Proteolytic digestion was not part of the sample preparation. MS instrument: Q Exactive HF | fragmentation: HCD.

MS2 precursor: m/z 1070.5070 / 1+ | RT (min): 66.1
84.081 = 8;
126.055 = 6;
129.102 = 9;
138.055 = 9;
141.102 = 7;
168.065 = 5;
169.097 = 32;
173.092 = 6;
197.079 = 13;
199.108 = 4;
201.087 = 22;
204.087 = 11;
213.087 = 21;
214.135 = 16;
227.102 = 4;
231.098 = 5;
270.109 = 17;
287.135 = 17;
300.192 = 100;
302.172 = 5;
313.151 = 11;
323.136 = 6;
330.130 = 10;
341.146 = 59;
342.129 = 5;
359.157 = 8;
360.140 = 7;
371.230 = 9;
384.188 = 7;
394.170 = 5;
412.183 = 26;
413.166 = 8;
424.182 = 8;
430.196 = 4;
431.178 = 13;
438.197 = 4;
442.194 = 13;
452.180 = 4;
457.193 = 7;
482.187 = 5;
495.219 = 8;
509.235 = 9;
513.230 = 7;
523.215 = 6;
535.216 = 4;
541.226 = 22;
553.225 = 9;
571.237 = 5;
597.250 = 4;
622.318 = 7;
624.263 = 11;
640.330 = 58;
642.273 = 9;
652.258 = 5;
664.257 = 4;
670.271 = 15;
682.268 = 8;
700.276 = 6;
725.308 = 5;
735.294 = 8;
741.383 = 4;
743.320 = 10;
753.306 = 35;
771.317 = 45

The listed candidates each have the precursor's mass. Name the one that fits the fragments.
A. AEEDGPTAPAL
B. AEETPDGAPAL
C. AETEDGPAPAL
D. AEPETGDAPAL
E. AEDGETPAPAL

B, namely AEETPDGAPAL.

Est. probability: 99%
Identified fragments:
y3: 300.192
y4: 371.230
y7: 640.330
y8: 741.383
b2: 201.087
b3: 330.130
b4: 431.178
b7: 700.276
b8: 771.317
y7-H2O: 622.318
b7-H2O: 682.268
b8-H2O: 753.306
a2: 173.092
a8: 743.320
int. PDG: 270.109
int. PDGA: 341.146
int. EET-H2O: 342.129
int. EET: 360.140
int. PDGAP: 438.197
int. EETP: 457.193
int. PDGAPA: 509.235